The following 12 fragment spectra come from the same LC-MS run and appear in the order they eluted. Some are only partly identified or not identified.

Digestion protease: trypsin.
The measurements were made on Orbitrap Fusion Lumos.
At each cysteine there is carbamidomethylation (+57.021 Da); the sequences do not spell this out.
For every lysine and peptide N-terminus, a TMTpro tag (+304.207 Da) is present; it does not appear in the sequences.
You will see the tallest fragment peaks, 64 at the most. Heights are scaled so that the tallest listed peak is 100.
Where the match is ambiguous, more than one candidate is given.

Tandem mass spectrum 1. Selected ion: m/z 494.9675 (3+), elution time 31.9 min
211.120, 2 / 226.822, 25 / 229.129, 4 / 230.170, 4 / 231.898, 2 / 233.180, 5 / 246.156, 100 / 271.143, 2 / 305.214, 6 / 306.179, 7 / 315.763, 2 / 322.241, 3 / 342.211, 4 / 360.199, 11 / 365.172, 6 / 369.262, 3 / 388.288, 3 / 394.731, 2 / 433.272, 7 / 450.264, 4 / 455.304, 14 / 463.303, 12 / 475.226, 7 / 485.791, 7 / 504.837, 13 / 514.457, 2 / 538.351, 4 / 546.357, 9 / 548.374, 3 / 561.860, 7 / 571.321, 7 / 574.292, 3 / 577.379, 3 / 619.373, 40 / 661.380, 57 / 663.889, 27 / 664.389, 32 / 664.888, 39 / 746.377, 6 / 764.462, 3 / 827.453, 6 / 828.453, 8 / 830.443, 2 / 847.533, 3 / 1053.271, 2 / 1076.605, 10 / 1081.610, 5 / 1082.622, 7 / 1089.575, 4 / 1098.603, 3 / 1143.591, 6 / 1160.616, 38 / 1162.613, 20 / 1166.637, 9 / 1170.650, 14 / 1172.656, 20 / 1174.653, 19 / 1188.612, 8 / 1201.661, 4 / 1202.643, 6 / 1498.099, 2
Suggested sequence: KTAVNN[+0.9840]AR
How sure: strong
Modifications: deamidation on N6
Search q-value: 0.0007
Source protein: Small ribosomal subunit protein bS20 (rpsT, Q6MMZ9)
Neutral mass: 1481.881 Da
Matched peaks:
  229.129 y2-NH3+
  246.156 y2+
  305.214 cleaved tag
  369.262 b1++
  455.304 b3++
  475.226 y4+
  504.837 b4++
  561.860 b5++
  574.292 y5+
  619.373 b6++
  746.377 y7+

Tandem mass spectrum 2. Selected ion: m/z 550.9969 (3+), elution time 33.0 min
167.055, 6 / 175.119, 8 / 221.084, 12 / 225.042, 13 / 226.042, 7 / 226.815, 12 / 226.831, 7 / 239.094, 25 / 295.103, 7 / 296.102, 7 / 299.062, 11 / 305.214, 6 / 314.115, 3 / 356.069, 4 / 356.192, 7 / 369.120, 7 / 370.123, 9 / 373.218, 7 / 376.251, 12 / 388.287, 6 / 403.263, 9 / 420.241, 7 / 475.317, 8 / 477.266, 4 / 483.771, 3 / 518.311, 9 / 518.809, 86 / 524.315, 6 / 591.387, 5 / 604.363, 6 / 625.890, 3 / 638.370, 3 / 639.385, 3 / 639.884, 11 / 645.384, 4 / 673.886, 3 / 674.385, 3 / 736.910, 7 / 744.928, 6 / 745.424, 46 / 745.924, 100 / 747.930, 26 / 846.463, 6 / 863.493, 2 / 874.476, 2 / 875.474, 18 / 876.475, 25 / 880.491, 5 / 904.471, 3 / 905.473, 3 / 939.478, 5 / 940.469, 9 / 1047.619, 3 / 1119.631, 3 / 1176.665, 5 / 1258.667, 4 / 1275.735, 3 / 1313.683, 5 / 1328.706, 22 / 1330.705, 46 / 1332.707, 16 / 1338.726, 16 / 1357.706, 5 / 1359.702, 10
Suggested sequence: AVQ[+0.9840]QNKPTR
How sure: moderate
Neutral mass: 1649.969 Da
Matched peaks:
  175.119 y1+
  305.214 cleaved tag
  356.192 y3-NH3+
  373.218 y3+
  376.251 b1+
  403.263 y4++
  475.317 b2+
  524.315 y6++
  604.363 b3+
  638.370 y8++
  639.884 b6++
  846.463 b5+
  1047.619 y6+
  1176.665 y7+
  1275.735 y8+

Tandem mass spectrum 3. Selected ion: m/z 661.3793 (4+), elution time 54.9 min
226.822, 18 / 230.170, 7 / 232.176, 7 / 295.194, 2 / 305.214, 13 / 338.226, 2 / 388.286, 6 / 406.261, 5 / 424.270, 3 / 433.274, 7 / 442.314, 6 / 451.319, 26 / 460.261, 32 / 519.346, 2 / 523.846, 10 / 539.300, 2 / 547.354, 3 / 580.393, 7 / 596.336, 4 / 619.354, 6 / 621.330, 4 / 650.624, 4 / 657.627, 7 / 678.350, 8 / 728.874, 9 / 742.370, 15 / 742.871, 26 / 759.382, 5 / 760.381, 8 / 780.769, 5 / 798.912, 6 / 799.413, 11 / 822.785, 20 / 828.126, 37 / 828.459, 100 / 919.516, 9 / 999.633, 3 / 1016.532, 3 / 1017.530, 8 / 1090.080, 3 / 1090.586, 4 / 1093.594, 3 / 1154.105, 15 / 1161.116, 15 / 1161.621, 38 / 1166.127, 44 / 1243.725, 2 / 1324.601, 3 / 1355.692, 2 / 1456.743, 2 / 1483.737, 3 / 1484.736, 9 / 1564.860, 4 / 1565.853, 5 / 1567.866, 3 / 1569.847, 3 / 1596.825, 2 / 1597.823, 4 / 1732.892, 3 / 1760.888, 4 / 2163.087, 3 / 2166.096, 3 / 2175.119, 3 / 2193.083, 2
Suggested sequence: TLREN[+0.9840]GTYNEIYKK
How sure: very strong
Modifications: deamidation on N5
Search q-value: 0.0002
Neutral mass: 2641.488 Da
Matched peaks:
  305.214 cleaved tag
  338.226 b3++
  406.261 b1+
  442.314 y2++
  451.319 y1+
  460.261 b5++
  519.346 b2+
  523.846 y3++
  539.300 b7++
  580.393 y4++
  742.370 b10++
  742.871 b10++ isotope
  798.912 b11++
  799.413 b11++ isotope
  919.516 b5+
  1483.737 b10+
  1596.825 b11+

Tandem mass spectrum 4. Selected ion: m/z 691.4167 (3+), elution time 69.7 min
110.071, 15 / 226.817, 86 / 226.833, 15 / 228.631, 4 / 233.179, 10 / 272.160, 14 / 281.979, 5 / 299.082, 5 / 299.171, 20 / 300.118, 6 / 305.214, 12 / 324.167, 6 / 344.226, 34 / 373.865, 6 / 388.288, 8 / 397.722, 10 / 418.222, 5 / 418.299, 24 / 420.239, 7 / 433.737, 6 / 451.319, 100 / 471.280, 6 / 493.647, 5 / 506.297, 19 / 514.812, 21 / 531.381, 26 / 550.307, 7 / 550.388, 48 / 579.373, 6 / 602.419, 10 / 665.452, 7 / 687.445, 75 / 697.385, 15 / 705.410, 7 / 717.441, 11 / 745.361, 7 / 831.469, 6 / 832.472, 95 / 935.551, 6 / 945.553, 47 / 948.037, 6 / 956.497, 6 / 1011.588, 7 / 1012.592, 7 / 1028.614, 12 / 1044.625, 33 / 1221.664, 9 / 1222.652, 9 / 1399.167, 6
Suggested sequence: LLADDIVPSRHVK at M+1
How sure: strong
Modifications: only the fixed ones
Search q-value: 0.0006
Neutral mass: 2071.228 Da (M+1 peak)
Matched peaks:
  110.071 immonium H
  305.214 cleaved tag
  344.226 y3++
  418.299 b1+
  451.319 y1+
  531.381 b2+
  550.388 y2+
  602.419 b3+
  687.445 y3+
  717.441 b4+
  832.472 b5+
  945.553 b6+
  1044.625 b7+

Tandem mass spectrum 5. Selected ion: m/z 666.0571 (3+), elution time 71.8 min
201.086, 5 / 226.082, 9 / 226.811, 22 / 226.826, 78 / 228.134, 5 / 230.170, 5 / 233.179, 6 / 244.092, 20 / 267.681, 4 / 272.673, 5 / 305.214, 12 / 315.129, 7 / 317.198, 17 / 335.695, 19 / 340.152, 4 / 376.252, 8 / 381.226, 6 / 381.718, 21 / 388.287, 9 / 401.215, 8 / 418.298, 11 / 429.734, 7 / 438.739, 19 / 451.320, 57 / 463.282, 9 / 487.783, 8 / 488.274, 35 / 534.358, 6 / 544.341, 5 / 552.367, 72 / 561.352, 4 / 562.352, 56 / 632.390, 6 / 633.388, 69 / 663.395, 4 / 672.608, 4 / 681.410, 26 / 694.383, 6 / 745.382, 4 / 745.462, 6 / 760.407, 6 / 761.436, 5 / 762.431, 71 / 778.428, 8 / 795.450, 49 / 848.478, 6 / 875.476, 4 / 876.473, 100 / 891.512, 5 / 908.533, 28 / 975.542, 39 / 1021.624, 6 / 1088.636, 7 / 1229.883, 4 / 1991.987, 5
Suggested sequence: ASVAQ[+0.9840]NVILNETK
How sure: strong
Modifications: deamidation on Q5
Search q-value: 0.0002
Source protein: Major outer membrane protein (Bd0427, Q6MQN4)
Neutral mass: 1995.149 Da
Matched peaks:
  201.086 internal AQ[+0.9840]
  228.134 internal LN
  244.092 internal Q[+0.9840]N
  267.681 y2-H2O++
  305.214 cleaved tag
  315.129 internal AQ[+0.9840]N
  376.252 b1+
  451.320 y1+
  463.282 b2+
  534.358 a3+
  544.341 b3-H2O+
  552.367 y2+
  562.352 b3+
  633.388 b4+
  663.395 y3-H2O+
  681.410 y3+
  762.431 b5+
  778.428 y4-NH3+
  795.450 y4+
  848.478 a6+
  876.473 b6+
  891.512 y5-NH3+
  908.533 y5+
  975.542 b7+
  1021.624 y6+
  1088.636 b8+

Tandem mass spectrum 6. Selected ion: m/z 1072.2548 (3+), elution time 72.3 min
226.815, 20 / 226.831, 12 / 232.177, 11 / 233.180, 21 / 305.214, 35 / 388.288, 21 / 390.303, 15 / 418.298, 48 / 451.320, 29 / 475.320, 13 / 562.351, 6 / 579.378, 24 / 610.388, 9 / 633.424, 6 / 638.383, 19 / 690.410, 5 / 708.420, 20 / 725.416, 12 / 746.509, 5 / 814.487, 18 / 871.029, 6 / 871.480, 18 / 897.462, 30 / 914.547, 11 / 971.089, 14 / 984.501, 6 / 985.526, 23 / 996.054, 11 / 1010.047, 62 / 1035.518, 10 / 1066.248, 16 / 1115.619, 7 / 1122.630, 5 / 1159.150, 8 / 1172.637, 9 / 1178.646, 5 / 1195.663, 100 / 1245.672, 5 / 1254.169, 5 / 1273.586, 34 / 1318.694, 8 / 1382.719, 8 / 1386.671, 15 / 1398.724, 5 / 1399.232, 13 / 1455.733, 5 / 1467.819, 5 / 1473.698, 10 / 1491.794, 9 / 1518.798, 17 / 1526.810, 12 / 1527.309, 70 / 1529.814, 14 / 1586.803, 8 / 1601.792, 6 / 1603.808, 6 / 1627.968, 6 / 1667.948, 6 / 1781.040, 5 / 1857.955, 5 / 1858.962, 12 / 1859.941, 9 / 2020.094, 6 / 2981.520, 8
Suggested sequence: IGYSGDSSSDISLKPLNYEQK at M+1
How sure: very strong
Modifications: only the fixed ones
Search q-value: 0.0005
Neutral mass: 3213.743 Da (M+1 peak)
Matched peaks:
  305.214 cleaved tag
  390.303 a1+
  418.298 b1+
  451.320 y1+
  475.320 b2+
  562.351 y2-NH3+
  579.378 y2+
  610.388 a3+
  633.424 internal SLK
  638.383 b3+
  690.410 y3-H2O+
  708.420 y3+
  725.416 b4+
  746.509 internal ISLK
  814.487 y8++
  871.029 y9++
  871.480 y4+
  897.462 b6+
  914.547 y10++
  971.089 y11++
  984.501 b7+
  985.526 y5+
  1010.047 b14++
  1066.248 p-NH3+++
  1159.150 y15++
  1178.646 y7-NH3+
  1195.663 y7+
  1273.586 b10+
  1386.671 b11+
  1398.724 y20++
  1399.232 y20++ isotope
  1473.698 b12+
  1627.968 y8+

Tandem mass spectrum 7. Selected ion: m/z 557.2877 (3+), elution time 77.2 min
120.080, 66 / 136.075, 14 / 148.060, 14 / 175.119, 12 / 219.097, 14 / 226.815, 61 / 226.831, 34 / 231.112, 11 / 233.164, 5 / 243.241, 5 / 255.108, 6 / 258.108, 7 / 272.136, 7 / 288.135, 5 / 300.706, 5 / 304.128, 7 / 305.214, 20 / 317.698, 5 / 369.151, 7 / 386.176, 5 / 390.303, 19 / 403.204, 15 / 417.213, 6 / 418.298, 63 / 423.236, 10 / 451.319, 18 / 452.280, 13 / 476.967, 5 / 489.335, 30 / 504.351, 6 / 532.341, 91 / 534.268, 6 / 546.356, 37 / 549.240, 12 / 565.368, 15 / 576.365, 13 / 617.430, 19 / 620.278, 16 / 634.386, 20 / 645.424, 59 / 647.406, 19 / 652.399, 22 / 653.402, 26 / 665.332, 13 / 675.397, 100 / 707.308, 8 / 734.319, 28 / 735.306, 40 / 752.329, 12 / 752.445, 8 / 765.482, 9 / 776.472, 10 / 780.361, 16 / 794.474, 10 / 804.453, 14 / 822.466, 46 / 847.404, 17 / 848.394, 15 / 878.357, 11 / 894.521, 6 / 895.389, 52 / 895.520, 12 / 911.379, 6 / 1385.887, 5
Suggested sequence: no confident match
Neutral mass: 1668.841 Da

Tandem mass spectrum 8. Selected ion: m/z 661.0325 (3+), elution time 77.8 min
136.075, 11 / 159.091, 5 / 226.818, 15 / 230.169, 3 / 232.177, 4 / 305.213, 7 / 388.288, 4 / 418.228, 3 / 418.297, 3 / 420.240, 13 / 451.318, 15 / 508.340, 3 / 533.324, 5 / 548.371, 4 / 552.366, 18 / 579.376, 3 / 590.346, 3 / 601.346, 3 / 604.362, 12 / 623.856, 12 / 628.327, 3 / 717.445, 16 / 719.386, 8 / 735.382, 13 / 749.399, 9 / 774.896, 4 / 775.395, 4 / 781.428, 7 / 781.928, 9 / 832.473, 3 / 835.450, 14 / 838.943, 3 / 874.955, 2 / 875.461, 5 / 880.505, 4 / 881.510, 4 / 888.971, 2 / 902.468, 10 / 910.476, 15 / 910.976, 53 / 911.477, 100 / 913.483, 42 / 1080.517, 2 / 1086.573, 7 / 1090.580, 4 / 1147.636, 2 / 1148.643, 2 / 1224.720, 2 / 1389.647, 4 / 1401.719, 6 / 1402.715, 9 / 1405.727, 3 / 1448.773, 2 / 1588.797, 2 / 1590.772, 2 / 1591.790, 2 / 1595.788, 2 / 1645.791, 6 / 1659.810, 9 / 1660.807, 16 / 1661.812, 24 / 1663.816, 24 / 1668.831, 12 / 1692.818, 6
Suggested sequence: unassigned
Neutral mass: 1980.076 Da

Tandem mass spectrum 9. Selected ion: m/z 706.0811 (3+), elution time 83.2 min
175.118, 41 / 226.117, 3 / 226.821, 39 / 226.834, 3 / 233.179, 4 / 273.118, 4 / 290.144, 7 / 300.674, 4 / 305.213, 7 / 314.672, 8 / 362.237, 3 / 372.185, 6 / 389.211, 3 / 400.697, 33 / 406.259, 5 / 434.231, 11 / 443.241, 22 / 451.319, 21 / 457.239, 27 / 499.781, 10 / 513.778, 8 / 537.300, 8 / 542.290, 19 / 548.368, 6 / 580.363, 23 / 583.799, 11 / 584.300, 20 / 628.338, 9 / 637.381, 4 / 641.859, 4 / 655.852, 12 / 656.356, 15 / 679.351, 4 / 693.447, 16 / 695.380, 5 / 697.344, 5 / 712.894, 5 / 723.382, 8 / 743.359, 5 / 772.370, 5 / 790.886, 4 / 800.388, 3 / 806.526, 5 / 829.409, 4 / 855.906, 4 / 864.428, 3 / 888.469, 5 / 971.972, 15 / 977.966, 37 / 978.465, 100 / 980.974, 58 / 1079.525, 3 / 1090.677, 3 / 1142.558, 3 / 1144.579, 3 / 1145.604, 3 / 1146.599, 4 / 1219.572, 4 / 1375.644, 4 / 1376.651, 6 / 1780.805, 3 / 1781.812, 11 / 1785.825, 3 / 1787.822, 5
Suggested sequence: EGHN[+0.9840]GLIGLNLLEK
How sure: very strong
Modifications: deamidation on N4
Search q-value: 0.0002
Source protein: Putative 2-nitropropane dioxygenase (Bd1705, Q6MMD1)
Neutral mass: 2115.221 Da
Matched peaks:
  305.213 cleaved tag
  314.672 b3++
  372.185 b4++
  400.697 b5++
  406.259 a1+
  451.319 y1+
  457.239 b6++
  513.778 b7++
  542.290 b8++
  580.363 y2+
  628.338 b3+
  655.852 b10++
  656.356 b10++ isotope
  693.447 y3+
  743.359 b4+
  800.388 b5+
  806.526 y4+
  1090.677 y7+

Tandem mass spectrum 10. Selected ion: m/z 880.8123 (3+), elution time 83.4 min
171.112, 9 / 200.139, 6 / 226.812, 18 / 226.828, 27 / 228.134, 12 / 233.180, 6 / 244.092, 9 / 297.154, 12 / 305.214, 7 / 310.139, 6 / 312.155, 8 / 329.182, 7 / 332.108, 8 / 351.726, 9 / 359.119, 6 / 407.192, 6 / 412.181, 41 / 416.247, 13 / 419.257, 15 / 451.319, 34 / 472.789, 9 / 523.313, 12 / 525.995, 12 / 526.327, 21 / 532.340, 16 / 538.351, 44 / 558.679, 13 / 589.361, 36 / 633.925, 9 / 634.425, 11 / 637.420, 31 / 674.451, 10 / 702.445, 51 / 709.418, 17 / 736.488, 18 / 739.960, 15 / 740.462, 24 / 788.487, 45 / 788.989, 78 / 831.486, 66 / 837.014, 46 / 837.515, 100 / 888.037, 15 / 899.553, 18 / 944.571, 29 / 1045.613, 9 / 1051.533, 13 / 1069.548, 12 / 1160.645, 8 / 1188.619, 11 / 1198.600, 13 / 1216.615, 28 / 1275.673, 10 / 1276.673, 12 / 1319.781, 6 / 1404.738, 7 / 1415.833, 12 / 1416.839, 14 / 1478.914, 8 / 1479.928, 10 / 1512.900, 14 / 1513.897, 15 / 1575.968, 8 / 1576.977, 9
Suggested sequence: TFGVGESSFPAQDIYVVSK at M+1
How sure: strong
Modifications: only the fixed ones
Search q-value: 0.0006
Source protein: Uncharacterized protein (Bd3554, Q6MHI8)
Neutral mass: 2639.415 Da (M+1 peak)
Matched peaks:
  305.214 cleaved tag
  451.319 y1+
  538.351 y2+
  637.420 y3+
  709.418 b4+
  736.488 y4+
  899.553 y5+
  1051.533 b8-H2O+
  1069.548 b8+
  1188.619 a9+
  1198.600 b9-H2O+
  1216.615 b9+

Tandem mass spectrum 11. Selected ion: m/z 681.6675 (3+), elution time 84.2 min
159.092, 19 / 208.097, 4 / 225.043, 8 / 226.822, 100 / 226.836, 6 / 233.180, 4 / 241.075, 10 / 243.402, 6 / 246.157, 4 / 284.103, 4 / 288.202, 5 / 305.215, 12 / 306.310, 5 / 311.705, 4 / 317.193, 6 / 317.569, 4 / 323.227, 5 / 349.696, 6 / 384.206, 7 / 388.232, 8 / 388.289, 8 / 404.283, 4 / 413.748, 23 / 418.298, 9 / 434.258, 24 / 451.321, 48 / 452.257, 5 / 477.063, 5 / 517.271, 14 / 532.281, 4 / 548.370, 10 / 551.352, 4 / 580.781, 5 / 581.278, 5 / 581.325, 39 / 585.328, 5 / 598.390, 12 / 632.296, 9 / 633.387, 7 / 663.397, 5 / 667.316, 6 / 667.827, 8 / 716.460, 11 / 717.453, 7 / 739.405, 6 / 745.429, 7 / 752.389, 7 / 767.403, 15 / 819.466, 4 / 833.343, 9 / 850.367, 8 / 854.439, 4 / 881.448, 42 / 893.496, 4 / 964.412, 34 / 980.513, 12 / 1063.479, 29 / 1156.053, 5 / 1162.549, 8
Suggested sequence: EFWNVVNW[+31.9898]DEAAAR
How sure: strong
Modifications: dioxidation on W8
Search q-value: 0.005
Neutral mass: 2041.981 Da
Matched peaks:
  159.092 immonium W
  246.157 y2+
  305.215 cleaved tag
  317.193 y3+
  388.232 y4+
  434.258 b1+
  517.271 y5+
  581.325 b2+
  632.296 y6+
  739.405 a3+
  767.403 b3+
  833.343 y7-NH3+
  850.367 y7+
  881.448 b4+
  964.412 y8+
  980.513 b5+
  1063.479 y9+
  1162.549 y10+

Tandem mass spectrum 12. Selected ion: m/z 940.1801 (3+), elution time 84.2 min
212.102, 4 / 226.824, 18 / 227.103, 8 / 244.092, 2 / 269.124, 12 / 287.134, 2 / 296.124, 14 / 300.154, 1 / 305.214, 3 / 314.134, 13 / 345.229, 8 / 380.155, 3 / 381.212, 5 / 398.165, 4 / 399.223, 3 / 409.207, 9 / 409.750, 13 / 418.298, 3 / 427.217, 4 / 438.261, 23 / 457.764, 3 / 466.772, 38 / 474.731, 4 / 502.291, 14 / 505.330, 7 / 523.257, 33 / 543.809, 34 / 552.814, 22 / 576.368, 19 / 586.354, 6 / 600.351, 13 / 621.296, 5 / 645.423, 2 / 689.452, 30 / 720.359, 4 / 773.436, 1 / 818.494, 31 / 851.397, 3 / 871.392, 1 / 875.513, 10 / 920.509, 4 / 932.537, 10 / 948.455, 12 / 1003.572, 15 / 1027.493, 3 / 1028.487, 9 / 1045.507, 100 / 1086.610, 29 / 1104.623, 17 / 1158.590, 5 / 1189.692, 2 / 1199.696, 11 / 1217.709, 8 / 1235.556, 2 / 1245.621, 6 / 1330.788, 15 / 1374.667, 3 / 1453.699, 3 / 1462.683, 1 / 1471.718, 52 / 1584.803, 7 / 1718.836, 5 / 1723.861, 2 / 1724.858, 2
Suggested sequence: TVALEGGATILP[+15.9949]ESLPPMVNTSSGR at M+1
How sure: strong
Modifications: oxidation on P12
Source protein: Regulator protein pilR (pilR, Q6MMW0)
Neutral mass: 2817.518 Da (M+1 peak)
Matched peaks:
  244.092 internal EGG
  287.134 internal GGAT
  300.154 internal LEG
  305.214 cleaved tag
  427.217 internal ESLP
  474.731 y9++
  505.330 b2+
  523.257 y10++
  576.368 b3+
  621.296 y6+
  689.452 b4+
  720.359 y7+
  818.494 b5+
  851.397 y8+
  875.513 b6+
  932.537 b7+
  948.455 y9+
  1003.572 b8+
  1027.493 y10-H2O+
  1028.487 y10-NH3+
  1045.507 y10+
  1086.610 b9-H2O+
  1104.623 b9+
  1158.590 y11+
  1199.696 b10-H2O+
  1217.709 b10+
  1245.621 y12+
  1330.788 b11+
  1374.667 y13+